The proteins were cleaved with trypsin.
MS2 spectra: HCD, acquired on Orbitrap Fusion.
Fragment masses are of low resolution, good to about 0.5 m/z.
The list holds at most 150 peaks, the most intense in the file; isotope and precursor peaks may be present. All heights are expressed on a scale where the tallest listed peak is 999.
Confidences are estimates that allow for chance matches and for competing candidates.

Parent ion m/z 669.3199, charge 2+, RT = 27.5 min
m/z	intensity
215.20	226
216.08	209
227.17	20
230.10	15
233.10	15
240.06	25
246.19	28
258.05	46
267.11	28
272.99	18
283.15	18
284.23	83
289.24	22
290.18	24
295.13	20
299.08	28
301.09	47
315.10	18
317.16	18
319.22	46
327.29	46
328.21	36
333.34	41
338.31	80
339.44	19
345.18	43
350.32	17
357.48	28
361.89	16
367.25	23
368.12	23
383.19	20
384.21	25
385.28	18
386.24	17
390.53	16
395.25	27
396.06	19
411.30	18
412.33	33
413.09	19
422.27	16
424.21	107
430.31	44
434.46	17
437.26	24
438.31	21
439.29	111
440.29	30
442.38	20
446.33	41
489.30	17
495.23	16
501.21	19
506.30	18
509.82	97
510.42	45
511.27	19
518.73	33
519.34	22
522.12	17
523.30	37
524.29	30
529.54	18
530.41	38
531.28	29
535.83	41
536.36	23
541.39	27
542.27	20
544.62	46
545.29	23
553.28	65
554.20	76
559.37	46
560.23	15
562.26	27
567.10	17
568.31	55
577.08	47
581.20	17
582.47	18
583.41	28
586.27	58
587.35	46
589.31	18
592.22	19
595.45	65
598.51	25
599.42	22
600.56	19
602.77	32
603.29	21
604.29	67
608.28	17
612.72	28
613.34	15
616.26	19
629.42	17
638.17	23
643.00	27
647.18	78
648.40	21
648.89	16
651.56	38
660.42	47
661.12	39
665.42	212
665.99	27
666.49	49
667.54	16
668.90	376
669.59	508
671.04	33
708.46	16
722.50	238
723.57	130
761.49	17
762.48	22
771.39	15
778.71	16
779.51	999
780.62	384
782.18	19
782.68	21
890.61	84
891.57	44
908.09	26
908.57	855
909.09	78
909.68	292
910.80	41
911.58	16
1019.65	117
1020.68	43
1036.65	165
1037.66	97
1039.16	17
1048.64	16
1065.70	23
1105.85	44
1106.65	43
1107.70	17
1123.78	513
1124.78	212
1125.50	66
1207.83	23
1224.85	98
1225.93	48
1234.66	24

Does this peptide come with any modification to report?
No, none.

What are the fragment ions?
338.31 (y2) | 439.29 (y3) | 568.31 (y4) | 665.42 (y5) | 722.50 (y6) | 779.51 (y7) | 908.57 (y8) | 1036.65 (y9) | 1123.78 (y10) | 1224.85 (y11) | 215.20 (b2) | 430.31 (b4) | 559.37 (b5) | 762.48 (y7-17) | 890.61 (y8-18) | 1019.65 (y9-17) | 509.82 (y9-18^2) | 284.23 (b3-18) | 412.33 (b4-18) | 541.39 (b5-18) | 598.51 (b6-18) | 440.29 (y3 13C) | 560.23 (b5 13C) | 723.57 (y6 13C) | 780.62 (y7 13C) | 1020.68 (y9-17 13C) | 1037.66 (y9 13C) | 1124.78 (y10 13C) | 1225.93 (y11 13C)

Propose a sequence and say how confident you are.
1. LTSQEGGPETYR 99%

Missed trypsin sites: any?
Zero.

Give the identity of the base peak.
m/z 779.51 is assigned as y7, that is, the last 7 residues (GGPETYR), charge 1+.

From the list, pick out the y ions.
y2, y3, y4, y5, y6, y7, y8, y9, y10 and y11.

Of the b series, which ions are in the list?
b2, b4 and b5.